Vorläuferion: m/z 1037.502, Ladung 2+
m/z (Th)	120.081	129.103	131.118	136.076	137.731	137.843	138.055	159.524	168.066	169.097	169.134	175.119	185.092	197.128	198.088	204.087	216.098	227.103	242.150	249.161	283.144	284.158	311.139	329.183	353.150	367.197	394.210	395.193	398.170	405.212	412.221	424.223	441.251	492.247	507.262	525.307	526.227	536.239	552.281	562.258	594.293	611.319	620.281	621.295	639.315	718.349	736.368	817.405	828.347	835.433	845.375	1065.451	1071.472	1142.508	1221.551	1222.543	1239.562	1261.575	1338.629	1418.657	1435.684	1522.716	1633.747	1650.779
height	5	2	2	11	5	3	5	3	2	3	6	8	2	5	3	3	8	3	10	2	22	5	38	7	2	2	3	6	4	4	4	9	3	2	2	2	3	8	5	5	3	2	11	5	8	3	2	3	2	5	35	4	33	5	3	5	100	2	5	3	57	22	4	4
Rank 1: FYIQSPVPAPEPGENTGDR, 0.99
Bonds covered: 11 of 18; Neutral mass: 2072.989 Da; Residues the ladder does not order: F1-Y2, P10-E11, P12-E14, N15-D18
What each peak is:
- immonium F, 120.081
- immonium Y, 136.076
- int. PA, 169.097
- int. PV-CO, 169.134
- y1, 175.119
- int. SP, 185.092
- int. PV, 197.128
- int. QS-H2O, 198.088
- int. QS, 216.098
- int. PE, 227.103
- int. IQ, 242.150
- a2, 283.144
- b2, 311.139
- int. IQS, 329.183
- int. PAPE, 395.193
- int. PGEN, 398.170
- int. YIQ, 405.212
- int. QSPV, 412.221
- b3, 424.223
- int. YIQS, 492.247
- y10 2+, 536.239
- b4, 552.281
- y5, 562.258
- a5, 611.319
- y12 2+, 620.281
- b5, 639.315
- y14 2+, 718.349
- b6, 736.368
- y8-NH3, 828.347
- b7, 835.433
- y8, 845.375
- y10, 1071.472
- y11, 1142.508
- y12-H2O, 1221.551
- y12-NH3, 1222.543
- y12, 1239.562
- y13, 1338.629
- y14-NH3, 1418.657
- y14, 1435.684
- y15, 1522.716
- y16-NH3, 1633.747
- y16, 1650.779

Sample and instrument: Experimental condition: strain: H9c2. Enzyme: trypsin. Acquired with HCD fragmentation.